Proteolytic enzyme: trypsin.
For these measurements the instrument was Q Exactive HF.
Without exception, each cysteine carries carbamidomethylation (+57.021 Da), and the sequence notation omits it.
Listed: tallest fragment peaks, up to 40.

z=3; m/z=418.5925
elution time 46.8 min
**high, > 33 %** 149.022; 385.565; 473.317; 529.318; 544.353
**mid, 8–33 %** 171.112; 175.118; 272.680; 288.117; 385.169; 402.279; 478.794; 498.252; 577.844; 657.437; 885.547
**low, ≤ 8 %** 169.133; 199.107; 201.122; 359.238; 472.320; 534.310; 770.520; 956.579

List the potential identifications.
1) VPTADLLAAVKR (near certain)

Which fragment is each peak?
{"a2": 169.133, "internal AV": 171.112, "y1": 175.118, "internal PT": 199.107, "y5++": 272.680, "internal TAD": 288.117, "internal PTAD": 385.169, "y11+++": 385.565, "y3": 402.279, "y4": 473.317, "y9++": 478.794, "internal PTADL": 498.252, "y10++": 529.318, "y5": 544.353, "y11++": 577.844, "y6": 657.437, "y7": 770.520, "y8": 885.547, "y9": 956.579}